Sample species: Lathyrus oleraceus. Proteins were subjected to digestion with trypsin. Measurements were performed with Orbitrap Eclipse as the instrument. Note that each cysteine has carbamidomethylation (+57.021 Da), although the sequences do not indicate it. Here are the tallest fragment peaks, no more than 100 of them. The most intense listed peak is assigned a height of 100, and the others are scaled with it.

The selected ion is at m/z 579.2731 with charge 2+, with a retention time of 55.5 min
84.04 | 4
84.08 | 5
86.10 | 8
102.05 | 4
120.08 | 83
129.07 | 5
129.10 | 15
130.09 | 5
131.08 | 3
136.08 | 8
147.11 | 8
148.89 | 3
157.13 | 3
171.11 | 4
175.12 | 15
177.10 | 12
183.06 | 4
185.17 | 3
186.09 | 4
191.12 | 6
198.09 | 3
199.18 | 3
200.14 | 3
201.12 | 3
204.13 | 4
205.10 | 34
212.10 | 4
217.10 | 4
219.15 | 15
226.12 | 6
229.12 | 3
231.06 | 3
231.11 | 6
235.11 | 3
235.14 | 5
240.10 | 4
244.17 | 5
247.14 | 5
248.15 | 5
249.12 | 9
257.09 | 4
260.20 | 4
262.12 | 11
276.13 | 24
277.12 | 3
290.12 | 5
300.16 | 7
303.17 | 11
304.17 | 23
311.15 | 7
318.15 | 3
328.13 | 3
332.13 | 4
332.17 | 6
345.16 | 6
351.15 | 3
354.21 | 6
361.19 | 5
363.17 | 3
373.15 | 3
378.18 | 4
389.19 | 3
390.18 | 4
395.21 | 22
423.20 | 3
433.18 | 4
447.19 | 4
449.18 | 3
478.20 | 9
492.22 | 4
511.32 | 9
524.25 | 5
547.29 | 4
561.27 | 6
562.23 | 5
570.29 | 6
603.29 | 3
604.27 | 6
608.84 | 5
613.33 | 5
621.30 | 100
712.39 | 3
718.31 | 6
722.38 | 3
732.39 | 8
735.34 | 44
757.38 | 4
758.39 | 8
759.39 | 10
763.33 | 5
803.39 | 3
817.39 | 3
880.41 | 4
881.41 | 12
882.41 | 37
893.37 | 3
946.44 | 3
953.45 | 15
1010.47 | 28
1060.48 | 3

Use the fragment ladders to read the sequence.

Precursor (2+) at m/z 579.2731: neutral mass 1156.532 Da.

Starting from water plus a proton (19.018), the y series reads from the C-terminus:
y1 175.12: +156.10 = R
y3 395.21: +220.09 = tentatively G + Y, order unknown
y4 524.25: +129.04 = E
y5 621.30: +97.05 = P
y6 735.34: +114.04 = N
y7 882.41: +147.07 = F
y8 953.45: +71.04 = A
y9 1010.47: +57.02 = G
From the last y ion up to MH+: 147.07 = F

b ladder from the N-terminus, baseline proton = 1.007:
b2 205.10: +204.09 = tentatively F + G, order unknown
b3 276.13: +71.03 = A
b4 423.20: +147.07 = F

Combined: FGAFNPE[220.09]R. These steps give only the mass of each gap.

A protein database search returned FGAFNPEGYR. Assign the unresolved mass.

The gap of 220.09 is GY, calculated 220.085.
Peptide mass: 1156.530 Da (calculated).

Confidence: near certain
Peaks accounted for: 84.04: immonium E-H2O, 102.05: immonium E, 120.08: immonium F, 129.07: int(GA), 136.08: immonium Y, 175.12: y1+, 177.10: a2+, 205.10: b2+, 212.10: int(NP), 262.12: int(FN), 276.13: b3+, 311.15: y5++, 378.18: y3-NH3+, 390.18: int(GAFN), 395.21: y3+, 423.20: b4+, 524.25: y4+, 603.29: y5-H2O+, 604.27: y5-NH3+, 621.30: y5+, 718.31: y6-NH3+, 735.34: y6+, 882.41: y7+, 953.45: y8+, 1010.47: y9+